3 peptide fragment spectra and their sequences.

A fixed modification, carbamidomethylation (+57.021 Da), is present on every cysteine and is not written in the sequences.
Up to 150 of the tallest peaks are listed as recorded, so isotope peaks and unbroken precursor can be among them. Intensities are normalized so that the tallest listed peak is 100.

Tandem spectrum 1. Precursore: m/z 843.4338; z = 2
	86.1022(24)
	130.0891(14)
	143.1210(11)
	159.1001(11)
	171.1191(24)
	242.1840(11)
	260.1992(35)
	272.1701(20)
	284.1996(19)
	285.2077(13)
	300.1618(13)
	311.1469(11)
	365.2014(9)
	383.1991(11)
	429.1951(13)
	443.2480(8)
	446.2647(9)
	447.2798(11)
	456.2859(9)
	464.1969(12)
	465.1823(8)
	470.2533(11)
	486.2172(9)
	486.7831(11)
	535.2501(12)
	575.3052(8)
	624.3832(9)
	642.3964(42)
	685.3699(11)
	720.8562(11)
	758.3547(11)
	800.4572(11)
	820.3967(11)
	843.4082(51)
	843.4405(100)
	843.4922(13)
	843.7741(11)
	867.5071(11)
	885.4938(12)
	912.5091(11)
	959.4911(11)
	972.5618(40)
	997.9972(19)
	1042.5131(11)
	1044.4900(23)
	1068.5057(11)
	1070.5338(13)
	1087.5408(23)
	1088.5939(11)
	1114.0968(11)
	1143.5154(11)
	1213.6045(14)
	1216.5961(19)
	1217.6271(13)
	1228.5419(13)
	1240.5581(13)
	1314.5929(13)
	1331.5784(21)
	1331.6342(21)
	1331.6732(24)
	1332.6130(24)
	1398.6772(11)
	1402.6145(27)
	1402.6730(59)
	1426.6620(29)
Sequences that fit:
1) GILADEDSSRPVWLK (confidence 90%)
Modifications: none
Monoisotopic mass: 1684.8784 Da
Matched intensity: 35%
Cleavages seen: 6 of 14
Peak assignments: 242.1840 y2-H2O, 260.1992 y2, 284.1996 b3, 429.1951 int. LADE, 470.2533 b5, 486.7831 y8++, 642.3964 y5, 843.4405 precursor++, 867.5071 y7-H2O, 972.5618 y8, 1044.4900 b10, 1331.6732 y11, 1402.6730 y12

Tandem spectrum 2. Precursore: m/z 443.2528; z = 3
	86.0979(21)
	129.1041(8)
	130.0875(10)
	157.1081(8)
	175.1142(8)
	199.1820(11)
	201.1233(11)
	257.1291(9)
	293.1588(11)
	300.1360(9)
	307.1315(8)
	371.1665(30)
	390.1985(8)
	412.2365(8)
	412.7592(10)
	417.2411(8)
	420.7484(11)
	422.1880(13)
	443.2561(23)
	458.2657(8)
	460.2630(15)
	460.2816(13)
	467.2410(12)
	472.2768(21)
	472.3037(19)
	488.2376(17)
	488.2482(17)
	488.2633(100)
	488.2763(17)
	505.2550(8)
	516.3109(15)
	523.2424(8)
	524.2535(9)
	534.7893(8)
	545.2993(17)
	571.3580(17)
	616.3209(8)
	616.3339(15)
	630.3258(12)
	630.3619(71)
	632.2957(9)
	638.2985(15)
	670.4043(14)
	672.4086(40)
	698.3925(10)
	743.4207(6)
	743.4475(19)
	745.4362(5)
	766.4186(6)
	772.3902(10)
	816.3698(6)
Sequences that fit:
1) RPYAPINANAIK (confidence 90%)
Modifications: none
Monoisotopic mass: 1326.7408 Da
Matched intensity: 46%
Cleavages seen: 5 of 11
Peak assignments: 86.0979 imm L/I, 130.0875 y1-NH3, 293.1588 b5++, 371.1665 int. NANA, 412.2365 y8-NH3++, 420.7484 y8++, 443.2561 precursor+++, 460.2630 a4, 488.2633 b4, 516.3109 y5, 534.7893 b10++, 630.3619 y6, 670.4043 a6, 698.3925 b6, 743.4475 y7

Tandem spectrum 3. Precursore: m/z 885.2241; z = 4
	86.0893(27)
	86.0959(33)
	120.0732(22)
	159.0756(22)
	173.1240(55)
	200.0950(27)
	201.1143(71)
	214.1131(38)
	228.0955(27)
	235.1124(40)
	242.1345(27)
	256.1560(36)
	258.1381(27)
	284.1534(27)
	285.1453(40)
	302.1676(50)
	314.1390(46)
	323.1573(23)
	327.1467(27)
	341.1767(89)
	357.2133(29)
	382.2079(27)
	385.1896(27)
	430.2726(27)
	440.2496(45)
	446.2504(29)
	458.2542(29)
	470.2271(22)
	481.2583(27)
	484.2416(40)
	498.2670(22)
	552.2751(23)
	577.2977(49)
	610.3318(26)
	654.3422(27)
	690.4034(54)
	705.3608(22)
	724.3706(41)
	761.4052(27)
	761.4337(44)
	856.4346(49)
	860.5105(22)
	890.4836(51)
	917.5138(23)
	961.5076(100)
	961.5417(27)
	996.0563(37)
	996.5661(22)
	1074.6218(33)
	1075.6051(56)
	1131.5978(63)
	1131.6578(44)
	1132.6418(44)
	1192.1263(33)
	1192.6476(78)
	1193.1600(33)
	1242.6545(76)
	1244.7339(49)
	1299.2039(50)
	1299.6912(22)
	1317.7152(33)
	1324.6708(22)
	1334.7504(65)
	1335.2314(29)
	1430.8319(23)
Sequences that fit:
1) SLTGVVNAQALTSAFSPHTKPWIGLAEALGTLMR (confidence 90%)
Modifications: none
Monoisotopic mass: 3536.8814 Da
Matched intensity: 36%
Cleavages seen: 11 of 33
Peak assignments: 86.0959 imm L/I, 284.1534 b3-H2O, 302.1676 b3, 341.1767 b4-H2O, 357.2133 int. TGVV, 440.2496 b5-H2O, 458.2542 b5, 481.2583 y9++, 654.3422 b7-NH3, 690.4034 y6, 761.4337 y7, 890.4836 y8, 961.5076 y9, 996.0563 y18++, 996.5661 y18++ isotope, 1131.5978 y11, 1192.1263 y22++, 1242.6545 b13, 1299.2039 y24++

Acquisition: Sample from Homo sapiens. Tryptic digest of 4 µg cell lysate injected directly onto a 2 m, 100 µm i.d. monolithic silica C18 capillary column; 8 h gradient at 500 nL/min; TripleTOF 5600; triplicate measurements. enzyme=trypsin. The spectra were recorded on TripleTOF 5600.